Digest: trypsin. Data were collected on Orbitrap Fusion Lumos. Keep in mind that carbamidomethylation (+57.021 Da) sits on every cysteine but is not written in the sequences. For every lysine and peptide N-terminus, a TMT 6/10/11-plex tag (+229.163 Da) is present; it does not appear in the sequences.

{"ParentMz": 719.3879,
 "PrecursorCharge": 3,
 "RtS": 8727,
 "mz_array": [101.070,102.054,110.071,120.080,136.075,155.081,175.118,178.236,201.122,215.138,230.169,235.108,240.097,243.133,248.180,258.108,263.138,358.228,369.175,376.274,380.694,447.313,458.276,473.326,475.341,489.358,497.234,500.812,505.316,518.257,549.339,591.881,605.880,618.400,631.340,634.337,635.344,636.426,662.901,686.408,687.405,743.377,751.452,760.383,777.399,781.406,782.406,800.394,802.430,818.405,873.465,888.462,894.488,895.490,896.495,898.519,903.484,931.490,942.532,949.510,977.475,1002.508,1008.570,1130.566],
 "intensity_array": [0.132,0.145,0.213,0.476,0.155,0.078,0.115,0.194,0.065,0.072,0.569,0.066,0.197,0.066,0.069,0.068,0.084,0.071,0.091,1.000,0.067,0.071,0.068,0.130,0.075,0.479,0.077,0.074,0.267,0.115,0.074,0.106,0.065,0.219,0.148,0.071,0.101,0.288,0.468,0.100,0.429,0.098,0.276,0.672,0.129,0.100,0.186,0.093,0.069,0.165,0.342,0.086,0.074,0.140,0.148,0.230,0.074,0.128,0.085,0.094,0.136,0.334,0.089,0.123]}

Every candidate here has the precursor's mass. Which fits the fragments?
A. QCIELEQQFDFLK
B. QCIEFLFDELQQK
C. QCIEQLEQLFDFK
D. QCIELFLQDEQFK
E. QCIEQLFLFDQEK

QCIELEQQFDFLK, option A.

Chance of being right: 99%
Annotation: imm Q = 101.070 | imm E = 102.054 | imm F = 120.080 | internal IE-CO = 215.138 | whole tag = 230.169 | internal EQ-H2O = 240.097 | internal IE = 243.133 | internal EQ = 258.108 | b1 = 358.228 | y1 = 376.274 | y2 = 489.358 | b2 = 518.257 | b3 = 631.340 | y3 = 636.426 | y4 = 751.452 | b4 = 760.383 | b5 = 873.465 | y5 = 898.519 | b6 = 1002.508 | y6-H2O = 1008.570 | b7 = 1130.566